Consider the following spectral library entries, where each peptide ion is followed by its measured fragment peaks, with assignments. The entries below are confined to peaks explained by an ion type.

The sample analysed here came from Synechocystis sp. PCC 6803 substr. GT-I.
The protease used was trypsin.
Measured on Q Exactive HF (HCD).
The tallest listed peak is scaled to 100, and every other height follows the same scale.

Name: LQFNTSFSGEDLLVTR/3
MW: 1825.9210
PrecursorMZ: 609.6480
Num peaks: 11
175.119 51 y1
242.150 44 b2
276.167 38 y2
375.235 100 y3
485.253 15 b4-H2O
488.319 100 y4
601.405 44 y5
716.430 69 y6
845.471 21 y7
902.495 56 y8
989.526 57 y9
Match probability: 99%

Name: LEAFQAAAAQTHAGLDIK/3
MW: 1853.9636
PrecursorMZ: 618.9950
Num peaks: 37
129.102 16 y1-H2O
130.086 13 y1-NH3
147.113 26 y1
191.118 20 int AF-CO
200.103 13 int QA
201.088 7 int EA
214.119 7 int AAA
215.139 82 a2
219.113 12 int AF
242.186 5 y2-H2O
243.134 100 b2
260.197 65 y2
271.140 7 int QAA
276.135 21 int FQ
314.171 44 b3
342.177 6 int QAAA
347.171 28 int AFQ
418.209 11 int AFQA
527.288 10 y10++
545.334 11 y5
562.807 12 y11++
598.325 15 y12++
616.367 15 y6
633.844 30 y13++
688.868 15 y14-H2O++
689.365 19 y14-NH3++
697.874 10 y14++
753.425 17 y7
771.408 9 y15++
806.926 13 y16++
854.473 20 y8
965.508 7 y9-NH3
982.538 10 y9
1053.569 27 y10
1124.606 27 y11
1195.643 23 y12
1266.683 19 y13
Match probability: 99%